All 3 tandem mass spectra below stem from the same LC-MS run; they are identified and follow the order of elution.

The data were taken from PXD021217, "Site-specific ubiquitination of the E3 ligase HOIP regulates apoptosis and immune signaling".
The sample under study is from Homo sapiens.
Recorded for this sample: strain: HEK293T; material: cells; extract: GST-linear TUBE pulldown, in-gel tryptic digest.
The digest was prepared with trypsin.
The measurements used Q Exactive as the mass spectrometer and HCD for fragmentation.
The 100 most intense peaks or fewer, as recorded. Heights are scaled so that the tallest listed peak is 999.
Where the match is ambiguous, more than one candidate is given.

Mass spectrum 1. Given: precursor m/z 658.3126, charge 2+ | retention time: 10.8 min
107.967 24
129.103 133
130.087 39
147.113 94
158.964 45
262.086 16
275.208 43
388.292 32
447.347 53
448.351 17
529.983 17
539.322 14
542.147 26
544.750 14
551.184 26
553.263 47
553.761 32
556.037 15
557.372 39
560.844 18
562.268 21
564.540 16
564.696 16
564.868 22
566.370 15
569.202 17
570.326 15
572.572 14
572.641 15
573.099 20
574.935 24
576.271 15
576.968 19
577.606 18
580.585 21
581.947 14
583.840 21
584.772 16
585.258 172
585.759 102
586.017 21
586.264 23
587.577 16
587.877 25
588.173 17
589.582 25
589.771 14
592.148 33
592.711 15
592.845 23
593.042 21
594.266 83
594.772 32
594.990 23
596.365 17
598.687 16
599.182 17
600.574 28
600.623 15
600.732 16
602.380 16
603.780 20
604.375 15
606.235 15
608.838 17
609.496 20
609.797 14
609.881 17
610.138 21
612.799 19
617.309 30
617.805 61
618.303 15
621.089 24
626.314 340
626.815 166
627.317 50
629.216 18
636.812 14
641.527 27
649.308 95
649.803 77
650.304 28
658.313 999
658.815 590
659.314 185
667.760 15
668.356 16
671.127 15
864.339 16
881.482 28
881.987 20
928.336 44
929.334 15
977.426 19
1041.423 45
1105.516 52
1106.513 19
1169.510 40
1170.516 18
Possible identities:
- M(ox)NEEKEELKK with a sodium ion in place of a proton (+21.982 Da); the site is not settled | 90%
Species: Homo sapiens
Labelled peaks:
  658.313 precursor^2
  658.815 precursor^2+i
  626.314 precursor-CH4SO^2
  659.314 precursor^2+2i
  585.258 b9^2
  626.815 precursor-CH4SO^2+i
  129.103 y1-H2O
  585.759 b9^2+i
  649.308 precursor-H2O^2
  147.113 y1
  1105.516 b9-CH4SO
  627.317 precursor-CH4SO^2+2i
  1041.423 b8
  928.336 b7
  275.208 y2
  1169.510 b9
  130.087 y1-NH3
  388.292 y3
  586.264 b9^2+2i
  977.426 b8-CH4SO
  1106.513 b9-CH4SO+i
  1170.516 b9+i
  864.339 b7-CH4SO
  668.356 y5
  262.086 b2
  929.334 b7+i
  539.322 y4

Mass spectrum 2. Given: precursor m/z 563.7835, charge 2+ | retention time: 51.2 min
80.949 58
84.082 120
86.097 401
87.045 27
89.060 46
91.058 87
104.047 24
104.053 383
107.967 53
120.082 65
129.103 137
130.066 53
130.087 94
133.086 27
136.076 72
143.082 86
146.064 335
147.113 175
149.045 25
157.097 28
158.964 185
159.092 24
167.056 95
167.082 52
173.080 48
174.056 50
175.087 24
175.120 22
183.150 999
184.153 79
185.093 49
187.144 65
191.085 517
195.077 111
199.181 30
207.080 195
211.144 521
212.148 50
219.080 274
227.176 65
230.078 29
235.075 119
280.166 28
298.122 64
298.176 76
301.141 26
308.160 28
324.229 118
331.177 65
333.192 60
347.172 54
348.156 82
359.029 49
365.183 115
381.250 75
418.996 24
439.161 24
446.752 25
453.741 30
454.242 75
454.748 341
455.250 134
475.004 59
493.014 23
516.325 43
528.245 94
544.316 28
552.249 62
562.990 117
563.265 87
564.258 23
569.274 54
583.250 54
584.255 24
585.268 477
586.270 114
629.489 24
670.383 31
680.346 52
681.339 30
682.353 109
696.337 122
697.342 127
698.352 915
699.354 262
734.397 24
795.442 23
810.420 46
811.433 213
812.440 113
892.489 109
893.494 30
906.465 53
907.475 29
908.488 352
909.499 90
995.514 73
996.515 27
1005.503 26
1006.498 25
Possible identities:
- MSPILGYW(diox)K | 90%
Mass error: -0.4 ppm
Cleavages seen: 8 of 8
Species: Schistosoma japonicum
Labelled peaks:
  183.150 internal PI-CO
  698.352 y5
  211.144 internal PI
  191.085 a2
  585.268 y4
  86.097 Imm-L/I
  104.053 Imm-M
  908.488 y7
  454.748 y7^2
  219.080 b2
  699.354 y5+i
  811.433 y6
  147.113 y1
  129.103 y1-H2O
  455.250 y7^2+i
  84.082 Imm-K-NH3
  324.229 internal PIL
  365.183 y2
  586.270 y4+i
  812.440 y6+i
  528.245 y3
  130.087 y1-NH3
  909.499 y7+i
  348.156 y2-NH3
  184.153 internal PI-CO+i
  298.176 internal SPI
  381.250 internal PILG
  995.514 y8
  136.076 Imm-Y
  227.176 internal IL
  298.122 b3-H2O
  552.249 internal LGYW(diox)
  347.172 y2-H2O
  167.082 internal SP-H2O
  212.148 internal PI+i
  185.093 internal SP
  199.181 internal IL-CO
  544.316 internal PILGY
  280.166 internal SPI-H2O
  157.097 internal SP-CO
  996.515 y8+i
  159.092 Imm-W
  439.161 internal GYW(diox)

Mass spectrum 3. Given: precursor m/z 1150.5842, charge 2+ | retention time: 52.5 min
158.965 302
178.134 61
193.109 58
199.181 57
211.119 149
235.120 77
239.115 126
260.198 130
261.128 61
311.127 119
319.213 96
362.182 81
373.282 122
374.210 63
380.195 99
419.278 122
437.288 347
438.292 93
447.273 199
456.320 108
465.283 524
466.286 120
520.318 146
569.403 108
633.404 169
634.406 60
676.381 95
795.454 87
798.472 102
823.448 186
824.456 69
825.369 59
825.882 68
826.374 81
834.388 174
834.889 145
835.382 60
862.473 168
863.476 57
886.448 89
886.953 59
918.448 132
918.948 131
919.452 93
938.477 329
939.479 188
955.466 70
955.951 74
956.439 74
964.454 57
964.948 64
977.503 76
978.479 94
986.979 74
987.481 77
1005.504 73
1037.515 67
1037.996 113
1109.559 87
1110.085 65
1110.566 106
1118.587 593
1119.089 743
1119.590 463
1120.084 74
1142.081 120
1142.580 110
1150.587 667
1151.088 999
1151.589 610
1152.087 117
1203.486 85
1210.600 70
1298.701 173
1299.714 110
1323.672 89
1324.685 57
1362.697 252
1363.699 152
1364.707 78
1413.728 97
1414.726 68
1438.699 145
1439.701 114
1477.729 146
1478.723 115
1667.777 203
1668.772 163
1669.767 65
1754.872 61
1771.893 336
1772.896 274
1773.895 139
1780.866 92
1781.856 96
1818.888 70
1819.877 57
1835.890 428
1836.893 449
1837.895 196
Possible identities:
- IITHPNFN(deam)GNTLDNDIM(ox)LIK | 99%
Mass error: +0.9 ppm
Cleavages seen: 11 of 19
Species: Sus scrofa
Labelled peaks:
  1151.088 precursor^2+i
  1119.089 precursor-CH4SO^2+i
  1150.587 precursor^2
  1151.589 precursor^2+2i
  1118.587 precursor-CH4SO^2
  465.283 b4
  1119.590 precursor-CH4SO^2+2i
  1836.893 y16+i
  1835.890 y16
  437.288 a4
  1771.893 y16-CH4SO
  938.477 b8
  1772.896 y16-CH4SO+i
  1362.697 y12
  1667.777 b15
  447.273 b4-H2O
  1837.895 y16+2i
  939.479 b8+i
  823.448 b7
  834.388 b15^2
  1298.701 y12-CH4SO
  633.404 y5
  862.473 y7
  1668.772 b15+i
  1363.699 y12+i
  211.119 internal TH-CO
  1477.729 y13
  520.318 y4
  1438.699 b13
  834.889 b15^2+i
  1773.895 y16-CH4SO+2i
  918.448 y16^2
  918.948 y16^2+i
  260.198 y2
  239.115 internal TH
  373.282 y3
  466.286 b4+i
  1142.081 precursor-NH3^2
  1152.087 precursor^2+3i
  1478.723 y13+i
  1439.701 b13+i
  1142.580 precursor-NH3^2+i
  1299.714 y12-CH4SO+i
  569.403 y5-CH4SO
  456.320 y4-CH4SO
  798.472 y7-CH4SO
  1413.728 y13-CH4SO
  1781.856 b16+i
  676.381 b6
  978.479 b9-NH3
  438.292 a4+i
  919.452 y16^2+2i
  1780.866 b16
  886.448 y16-CH4SO^2
  1323.672 b12
  795.454 a7
  1364.707 y12+2i
  235.120 internal HP
  987.481 y17^2+i
  977.503 y8
  1120.084 precursor-CH4SO^2+3i
  986.979 y17^2
  824.456 b7+i
  1414.726 y13-CH4SO+i
  825.882 b15-NH3^2
  1669.767 b15+2i
  964.948 b17^2+i
  374.210 internal IM(ox)L
  261.128 internal IM(ox)
  634.406 y5+i
  886.953 y16-CH4SO^2+i
  1324.685 b12+i
  964.454 b17^2
  199.181 a2
  863.476 y7+i